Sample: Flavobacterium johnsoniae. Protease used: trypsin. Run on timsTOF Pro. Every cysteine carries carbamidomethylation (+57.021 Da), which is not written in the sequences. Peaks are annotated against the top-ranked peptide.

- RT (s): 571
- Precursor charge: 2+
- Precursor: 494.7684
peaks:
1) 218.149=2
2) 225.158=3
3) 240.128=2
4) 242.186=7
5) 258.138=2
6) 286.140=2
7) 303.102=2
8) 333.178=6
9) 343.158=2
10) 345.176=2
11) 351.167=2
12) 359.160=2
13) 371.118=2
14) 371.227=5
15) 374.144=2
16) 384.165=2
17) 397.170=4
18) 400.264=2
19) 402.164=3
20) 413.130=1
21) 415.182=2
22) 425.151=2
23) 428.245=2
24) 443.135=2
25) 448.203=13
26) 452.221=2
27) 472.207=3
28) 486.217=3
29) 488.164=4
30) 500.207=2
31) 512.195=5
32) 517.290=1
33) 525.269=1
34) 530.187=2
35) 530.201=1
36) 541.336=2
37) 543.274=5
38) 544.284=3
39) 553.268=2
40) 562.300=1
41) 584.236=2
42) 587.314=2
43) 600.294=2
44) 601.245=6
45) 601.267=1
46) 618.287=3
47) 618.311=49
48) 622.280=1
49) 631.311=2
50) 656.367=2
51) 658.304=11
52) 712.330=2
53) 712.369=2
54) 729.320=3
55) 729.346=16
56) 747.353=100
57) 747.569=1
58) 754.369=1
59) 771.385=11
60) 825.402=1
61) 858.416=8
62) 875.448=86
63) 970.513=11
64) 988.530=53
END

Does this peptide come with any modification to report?
No.

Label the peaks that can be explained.
y2	218.15
y3	333.18
y4	448.20
y6	618.31
y7	747.35
y8	875.45
b2	242.19
b3	371.23
b4	428.25
b5	541.34
b6	656.37
b7	771.39
y5-H2O	543.27
y6-H2O	600.29
y7-H2O	729.35
y8-NH3	858.42
b2-NH3	225.16
b7-NH3	754.37
b8-NH3	825.40
p	988.53
GID internal	286.14
EGID internal	415.18

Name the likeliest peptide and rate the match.
IKEGIDDAK (prob. 99%)

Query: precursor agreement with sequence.
Error in ppm: -1.4 (calculated m/z 494.7691).